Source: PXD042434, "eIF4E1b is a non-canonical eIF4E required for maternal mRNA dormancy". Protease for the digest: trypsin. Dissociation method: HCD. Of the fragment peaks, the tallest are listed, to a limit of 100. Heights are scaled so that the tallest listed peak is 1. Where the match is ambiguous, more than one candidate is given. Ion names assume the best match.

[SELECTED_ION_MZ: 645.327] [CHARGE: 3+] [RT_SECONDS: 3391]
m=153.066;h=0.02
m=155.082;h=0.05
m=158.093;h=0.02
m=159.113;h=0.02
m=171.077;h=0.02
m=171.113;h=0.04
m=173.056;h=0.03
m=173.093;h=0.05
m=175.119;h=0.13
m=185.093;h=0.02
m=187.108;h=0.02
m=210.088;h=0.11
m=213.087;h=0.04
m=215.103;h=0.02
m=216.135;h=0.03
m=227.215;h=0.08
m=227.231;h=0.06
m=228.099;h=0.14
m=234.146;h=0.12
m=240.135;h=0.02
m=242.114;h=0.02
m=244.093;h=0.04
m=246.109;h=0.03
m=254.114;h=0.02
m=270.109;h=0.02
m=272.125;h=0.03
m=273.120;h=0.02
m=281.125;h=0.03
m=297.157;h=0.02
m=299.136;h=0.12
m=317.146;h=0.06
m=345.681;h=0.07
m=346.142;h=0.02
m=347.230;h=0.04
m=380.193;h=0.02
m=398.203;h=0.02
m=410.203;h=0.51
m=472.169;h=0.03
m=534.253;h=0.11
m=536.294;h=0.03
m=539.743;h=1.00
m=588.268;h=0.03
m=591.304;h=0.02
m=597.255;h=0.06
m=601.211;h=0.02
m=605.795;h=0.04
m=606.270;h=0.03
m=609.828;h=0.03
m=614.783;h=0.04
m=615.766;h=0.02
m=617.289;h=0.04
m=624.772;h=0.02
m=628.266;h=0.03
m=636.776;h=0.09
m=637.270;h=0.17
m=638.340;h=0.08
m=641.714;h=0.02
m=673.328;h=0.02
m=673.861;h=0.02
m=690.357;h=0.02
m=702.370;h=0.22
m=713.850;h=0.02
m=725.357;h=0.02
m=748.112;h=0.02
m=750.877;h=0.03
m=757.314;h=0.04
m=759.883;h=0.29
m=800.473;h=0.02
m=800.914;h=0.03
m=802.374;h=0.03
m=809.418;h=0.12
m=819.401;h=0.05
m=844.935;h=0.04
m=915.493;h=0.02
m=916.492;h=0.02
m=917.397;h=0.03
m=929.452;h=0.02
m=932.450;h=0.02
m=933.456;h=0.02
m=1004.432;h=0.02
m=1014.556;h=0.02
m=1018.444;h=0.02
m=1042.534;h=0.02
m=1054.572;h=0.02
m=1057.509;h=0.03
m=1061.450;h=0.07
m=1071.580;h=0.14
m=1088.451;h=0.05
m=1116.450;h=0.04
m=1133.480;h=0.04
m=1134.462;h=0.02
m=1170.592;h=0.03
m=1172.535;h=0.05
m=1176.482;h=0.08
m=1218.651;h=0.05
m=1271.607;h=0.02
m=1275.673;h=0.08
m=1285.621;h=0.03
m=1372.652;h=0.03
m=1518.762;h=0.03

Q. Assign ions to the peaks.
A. 759.88 y15^2; 702.37 y14^2; 228.10 b3-H2O; 1071.58 y10; 299.14 b4-H2O; 809.42 y16^2; 234.15 y2; 1275.67 y12; 638.34 y12^2; 317.15 b4; 1218.65 y11; 347.23 y3; 844.94 y17^2; 244.09 int(DGA); 609.83 y11^2; 1518.76 y15; 588.27 b7; 246.11 b3; 272.13 int(VDG); 750.88 y15-H2O^2; 216.14 y2-H2O; 536.29 y10^2; 673.86 y13^2; 398.20 b5-H2O; 1014.56 y9; 915.49 y8

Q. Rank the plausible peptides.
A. GSTAVDGAGFGVDRPAELSK [99%]

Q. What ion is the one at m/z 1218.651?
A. The ion y11 accounts for m/z 1218.651: the last 11 residues (FGVDRPAELSK), charge 1+.

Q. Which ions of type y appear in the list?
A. y2, y3, y8, y9, y10, y11, y12, y13, y14, y15, y16 and y17.

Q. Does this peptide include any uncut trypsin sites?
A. Count: 0.

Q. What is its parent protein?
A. SURP and G-patch domain-containing protein 1 isoform X1 (sugp1, A0A8M1RIH6), residues 554 to 573.